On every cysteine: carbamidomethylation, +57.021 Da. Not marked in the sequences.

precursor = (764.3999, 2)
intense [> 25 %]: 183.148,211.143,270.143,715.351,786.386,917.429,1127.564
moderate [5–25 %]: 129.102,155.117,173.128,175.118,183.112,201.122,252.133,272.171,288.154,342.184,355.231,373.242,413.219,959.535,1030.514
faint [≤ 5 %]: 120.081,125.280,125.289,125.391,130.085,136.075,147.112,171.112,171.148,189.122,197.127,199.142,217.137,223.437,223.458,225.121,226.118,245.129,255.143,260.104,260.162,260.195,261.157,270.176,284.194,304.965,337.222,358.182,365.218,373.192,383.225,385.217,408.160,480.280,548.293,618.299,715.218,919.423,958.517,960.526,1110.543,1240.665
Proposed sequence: LSSLPLMAPQSMPR (99%)
Elemental formula: C66H114N18O19S2
Theoretical neutral mass: 1526.7949 Da
Intensity explained: 78%
Cleavages seen: 10 of 13
Protein match: G2 and S phase-expressed protein 1 (Gtse1, Q8R080)
Species: Mus musculus
Measured neutral mass: 1526.785 Da
Residues the ladder does not order: L1-S2, Q10-M12
Annotated peaks: 173.128 (a2), 175.118 (y1), 183.112 (b2-H2O), 183.148 (internal LP-CO), 201.122 (b2), 211.143 (internal LP), 217.137 (internal LM-CO), 226.118 (internal PQ), 245.129 (internal LM), 255.143 (y2-NH3), 260.162 (a3), 270.143 (b3-H2O), 272.171 (y2), 288.154 (b3), 342.184 (internal PLM), 383.225 (b4-H2O), 413.219 (internal PLMA), 480.280 (b5-H2O), 618.299 (y5), 715.351 (y6), 786.386 (y7), 917.429 (y8), 1030.514 (y9), 1110.543 (y10-NH3), 1127.564 (y10)

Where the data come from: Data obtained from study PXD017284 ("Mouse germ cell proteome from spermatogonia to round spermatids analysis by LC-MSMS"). Sample: Mus musculus. Conditions of this sample: material: male germ cells; fraction: fraction 5. Proteolytic enzyme: trypsin. MS2 spectra: HCD, acquired on Q Exactive HF.